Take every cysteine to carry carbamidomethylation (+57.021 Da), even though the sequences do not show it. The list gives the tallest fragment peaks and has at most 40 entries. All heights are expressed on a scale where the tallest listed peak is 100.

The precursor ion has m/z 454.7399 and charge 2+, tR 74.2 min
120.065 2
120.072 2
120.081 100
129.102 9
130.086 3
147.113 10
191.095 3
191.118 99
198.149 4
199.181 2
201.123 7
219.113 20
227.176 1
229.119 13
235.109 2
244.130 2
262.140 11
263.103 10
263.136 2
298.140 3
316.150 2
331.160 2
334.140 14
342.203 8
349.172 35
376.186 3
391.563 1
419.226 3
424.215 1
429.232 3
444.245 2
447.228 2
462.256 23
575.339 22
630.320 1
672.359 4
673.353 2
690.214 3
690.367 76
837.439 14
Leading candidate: AFDLLSDK
Probability: 99%
Mods: none
Elemental formula: C41H65N9O14
Calculated mass: 907.4651 Da
Bond coverage: 7 of 7
Taxon: Ramazzottius varieornatus
Order not shown by the fragments: none
Matched peaks:
- 120.081: imm(F)
- 129.102: y1-H2O
- 130.086: y1-NH3
- 147.113: y1
- 191.118: a2
- 199.181: internal LL-CO
- 201.123: internal LS
- 219.113: b2
- 227.176: internal LL
- 229.119: internal DL
- 235.109: internal FD-CO
- 244.130: y2-H2O
- 262.140: y2
- 263.103: internal FD
- 298.140: internal LSD-H2O
- 316.150: internal LSD
- 331.160: y3-H2O
- 334.140: b3
- 342.203: internal DLL
- 349.172: y3
- 376.186: internal FDL
- 419.226: y7++
- 429.232: internal DLLS
- 444.245: y4-H2O
- 447.228: b4
- 462.256: y4
- 575.339: y5
- 672.359: y6-H2O
- 690.367: y6
- 837.439: y7

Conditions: Species in the dataset: Ramazzottius varieornatus and Hypsibius exemplaris. Sample conditions: material: storage cells; treatment: starved 48 h. The protease here was trypsin. Instrument: Orbitrap Exploris 480; fragmentation: HCD.